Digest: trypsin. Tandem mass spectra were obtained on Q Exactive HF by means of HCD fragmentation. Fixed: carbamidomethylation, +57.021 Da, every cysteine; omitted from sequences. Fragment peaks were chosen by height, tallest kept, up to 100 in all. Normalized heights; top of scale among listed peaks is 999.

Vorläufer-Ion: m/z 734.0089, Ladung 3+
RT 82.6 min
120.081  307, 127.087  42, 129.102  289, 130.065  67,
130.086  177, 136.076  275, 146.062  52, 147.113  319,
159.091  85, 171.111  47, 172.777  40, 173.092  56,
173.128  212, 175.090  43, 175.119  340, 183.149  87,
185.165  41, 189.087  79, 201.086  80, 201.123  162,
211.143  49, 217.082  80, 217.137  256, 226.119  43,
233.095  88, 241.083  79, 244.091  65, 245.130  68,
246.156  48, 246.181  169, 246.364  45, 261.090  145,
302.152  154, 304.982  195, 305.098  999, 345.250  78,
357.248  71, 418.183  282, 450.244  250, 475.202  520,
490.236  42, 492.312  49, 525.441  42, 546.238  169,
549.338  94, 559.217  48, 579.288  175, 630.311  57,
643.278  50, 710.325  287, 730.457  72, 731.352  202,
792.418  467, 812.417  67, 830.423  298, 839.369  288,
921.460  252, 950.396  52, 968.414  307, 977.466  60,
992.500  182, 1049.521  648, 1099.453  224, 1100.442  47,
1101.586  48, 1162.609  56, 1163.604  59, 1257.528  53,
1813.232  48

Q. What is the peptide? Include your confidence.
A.
* KTLN[Deamidated]ASDVLSAMEEMEFQR - strong, 90%

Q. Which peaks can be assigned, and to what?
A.
F immonium 120.08
y1 175.12
y3 450.24
y4 579.29
y5 710.33
b7 731.35
b8-H2O 812.42
b8 830.42
y6 839.37
y7-H2O 950.40
y7 968.41
y8 1099.45
b11 1101.59
y10 1257.53

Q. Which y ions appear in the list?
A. y1, y3, y4, y5, y6, y7, y8 and y10.

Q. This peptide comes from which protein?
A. DNA polymerase epsilon subunit 3 (Pole3, Q9JKP7), residues 62 to 80.

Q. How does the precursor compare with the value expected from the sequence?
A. Using the theoretical m/z of 734.0135, one obtains an error of -6.3 ppm.

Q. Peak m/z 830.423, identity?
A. m/z 830.423 is assigned as b8, that is, the first 8 residues (KTLNASDV), charge 1+.